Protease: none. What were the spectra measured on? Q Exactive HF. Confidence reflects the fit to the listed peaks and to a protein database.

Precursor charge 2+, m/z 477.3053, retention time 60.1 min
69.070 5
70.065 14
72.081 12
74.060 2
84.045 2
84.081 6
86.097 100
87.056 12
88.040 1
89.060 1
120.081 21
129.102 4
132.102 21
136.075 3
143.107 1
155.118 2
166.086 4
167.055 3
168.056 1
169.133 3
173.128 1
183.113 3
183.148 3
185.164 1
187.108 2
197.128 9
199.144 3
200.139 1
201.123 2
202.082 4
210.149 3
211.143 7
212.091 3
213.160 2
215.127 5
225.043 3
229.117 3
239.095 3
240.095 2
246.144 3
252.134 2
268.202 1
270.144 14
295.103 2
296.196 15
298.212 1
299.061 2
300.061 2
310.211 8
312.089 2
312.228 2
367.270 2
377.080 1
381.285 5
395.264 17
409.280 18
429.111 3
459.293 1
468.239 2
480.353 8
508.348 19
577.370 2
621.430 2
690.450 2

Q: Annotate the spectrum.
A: 70.07 = imm(P), 72.08 = imm(V), 86.10 = imm(L/I), 87.06 = imm(N), 132.10 = y1, 169.13 = internal PV-CO, 173.13 = internal IS-CO, 183.11 = internal IS-H2O, 183.15 = a2, 185.16 = internal VI-CO, 197.13 = internal PV, 199.14 = internal VV, 201.12 = internal IS, 202.08 = internal SN, 211.14 = b2, 213.16 = internal VI, 229.12 = y2-NH3, 246.14 = y2, 296.20 = internal PVV, 298.21 = internal VVV, 310.21 = b3, 312.23 = internal VVI, 381.29 = a4, 395.26 = internal PVVV, 409.28 = b4, 480.35 = a5, 508.35 = b5, 621.43 = b6, 690.45 = b7-H2O

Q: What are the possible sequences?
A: LPVVVISNI - secure, 99%

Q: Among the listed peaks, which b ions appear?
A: b2, b3, b4, b5 and b6.

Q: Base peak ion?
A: Peak m/z 86.097 -> imm(L/I): the immonium ion of leucine or isoleucine.